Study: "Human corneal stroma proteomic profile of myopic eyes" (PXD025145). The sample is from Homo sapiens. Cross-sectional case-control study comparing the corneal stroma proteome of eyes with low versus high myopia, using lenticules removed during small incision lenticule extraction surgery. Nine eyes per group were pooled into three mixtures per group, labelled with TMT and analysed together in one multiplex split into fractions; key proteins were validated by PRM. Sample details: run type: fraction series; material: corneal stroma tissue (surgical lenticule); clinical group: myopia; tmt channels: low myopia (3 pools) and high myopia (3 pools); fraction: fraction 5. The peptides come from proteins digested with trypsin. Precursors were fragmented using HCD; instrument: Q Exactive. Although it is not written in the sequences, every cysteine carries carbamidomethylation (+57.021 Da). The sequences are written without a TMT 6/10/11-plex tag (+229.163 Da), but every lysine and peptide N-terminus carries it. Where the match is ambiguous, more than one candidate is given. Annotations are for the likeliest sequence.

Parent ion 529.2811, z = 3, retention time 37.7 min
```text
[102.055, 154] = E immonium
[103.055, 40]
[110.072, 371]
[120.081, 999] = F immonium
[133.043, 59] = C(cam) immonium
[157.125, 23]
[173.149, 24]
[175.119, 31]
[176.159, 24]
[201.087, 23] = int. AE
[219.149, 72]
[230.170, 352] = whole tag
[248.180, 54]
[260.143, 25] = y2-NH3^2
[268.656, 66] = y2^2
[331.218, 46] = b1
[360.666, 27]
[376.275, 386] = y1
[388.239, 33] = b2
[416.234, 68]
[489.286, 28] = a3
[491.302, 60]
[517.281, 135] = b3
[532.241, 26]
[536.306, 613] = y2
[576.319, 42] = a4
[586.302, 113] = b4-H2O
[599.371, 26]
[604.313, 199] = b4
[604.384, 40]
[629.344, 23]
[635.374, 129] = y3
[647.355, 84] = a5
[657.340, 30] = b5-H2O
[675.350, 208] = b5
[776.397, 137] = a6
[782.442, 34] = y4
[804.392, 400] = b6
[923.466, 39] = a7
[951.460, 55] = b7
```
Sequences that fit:
1. TGESAEFVCK (confidence 99%)
Precursor mass error: -0.5 ppm
Cleavages seen: 9 of 9
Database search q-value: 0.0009
Residues whose order the peaks leave open: none